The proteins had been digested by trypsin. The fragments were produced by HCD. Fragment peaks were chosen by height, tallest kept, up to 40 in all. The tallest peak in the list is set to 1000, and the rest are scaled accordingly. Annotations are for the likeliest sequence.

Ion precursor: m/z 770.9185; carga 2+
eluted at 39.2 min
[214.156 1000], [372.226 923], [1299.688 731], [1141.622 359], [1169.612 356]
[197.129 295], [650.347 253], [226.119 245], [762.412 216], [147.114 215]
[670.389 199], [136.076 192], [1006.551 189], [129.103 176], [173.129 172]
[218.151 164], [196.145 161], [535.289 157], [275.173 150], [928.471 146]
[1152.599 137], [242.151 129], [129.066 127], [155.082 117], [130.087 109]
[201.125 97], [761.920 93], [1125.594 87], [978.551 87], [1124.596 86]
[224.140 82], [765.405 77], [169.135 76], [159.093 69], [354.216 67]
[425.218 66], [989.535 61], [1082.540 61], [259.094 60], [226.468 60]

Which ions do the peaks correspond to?
y1 at 147.114, y2 at 218.151, y3 at 275.173, y4 at 372.226, y5 at 535.289, y11 at 1299.688, y11²⁺ at 650.347, b2 at 242.151, b8 at 1006.551, b9 at 1169.612, y1-H2O at 129.103, y1-NH3 at 130.087, y2-NH3 at 201.125, y4-H2O at 354.216, b2-H2O at 224.140, b9-NH3 at 1152.599, a2 at 214.156, a8 at 978.551, a9 at 1141.622, parent-H2O²⁺ at 761.920, parent-NH3²⁺ at 762.412, int(GA) at 129.066, int(PG) at 155.082, int(PGA) at 226.119, int(PDRPLW) at 765.405, imm. Y at 136.076, imm. W at 159.093

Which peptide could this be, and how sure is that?
QIPDRPLWYPGAK
Confidence: 99%

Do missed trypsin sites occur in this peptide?
It has none.